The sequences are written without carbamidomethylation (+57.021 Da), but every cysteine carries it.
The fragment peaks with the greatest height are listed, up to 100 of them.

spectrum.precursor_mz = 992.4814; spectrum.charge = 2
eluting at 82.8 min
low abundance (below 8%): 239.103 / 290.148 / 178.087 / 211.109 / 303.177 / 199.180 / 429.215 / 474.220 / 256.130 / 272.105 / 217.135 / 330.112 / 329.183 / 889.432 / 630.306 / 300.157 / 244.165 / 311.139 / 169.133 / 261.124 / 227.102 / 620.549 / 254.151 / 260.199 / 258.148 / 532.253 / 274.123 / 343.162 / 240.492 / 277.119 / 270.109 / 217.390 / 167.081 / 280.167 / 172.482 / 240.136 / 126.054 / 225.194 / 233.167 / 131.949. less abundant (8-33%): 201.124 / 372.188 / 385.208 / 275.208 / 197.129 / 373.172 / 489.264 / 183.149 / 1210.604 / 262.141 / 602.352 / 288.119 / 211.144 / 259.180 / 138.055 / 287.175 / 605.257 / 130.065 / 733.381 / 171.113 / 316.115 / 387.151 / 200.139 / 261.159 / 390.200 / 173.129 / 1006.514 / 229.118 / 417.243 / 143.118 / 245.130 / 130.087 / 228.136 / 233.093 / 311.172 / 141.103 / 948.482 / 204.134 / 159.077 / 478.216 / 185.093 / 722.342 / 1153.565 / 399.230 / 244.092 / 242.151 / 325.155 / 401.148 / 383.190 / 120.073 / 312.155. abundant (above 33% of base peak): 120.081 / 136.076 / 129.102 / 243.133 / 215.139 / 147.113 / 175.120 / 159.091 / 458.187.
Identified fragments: 147.113 = y(1) | 262.141 = y(2) | 390.200 = y(3) | 489.264 = y(4) | 602.352 = y(5) | 733.381 = y(6) | 1006.514 = y(9) | 1153.565 = y(10) | 1210.604 = y(11) | 243.133 = b(2) | 532.253 = b(5) | 129.102 = y(1)-H2O | 130.087 = y(1)-NH3 | 372.188 = y(3)-H2O | 373.172 = y(3)-NH3 | 215.139 = a(2) | 270.109 = SAE-H2O internal | 274.123 = AAM internal | 288.119 = SAE internal | 300.157 = ELG internal | 343.162 = VQD internal | 120.081 = immonium F
Candidate: IEMSAELGFAAMMLVQDK
Assignment confidence: 99%
Formula: C86H142N20O27S3
Theoretical neutral mass: 1982.9515 Da
Precursor mass error: -1.7 ppm
Cleavages seen: 11 of 17
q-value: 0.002
Source protein: Phosphate acetyltransferase (pta, Q73RP3)
Protein positions: 101-118
Species: Treponema denticola
Neutral mass: 1982.948 Da

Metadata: Material from Treponema denticola ATCC 35405 was analysed. The sample: strain: ATCC 35405. Protease: trypsin. The instrument in this experiment was Q Exactive.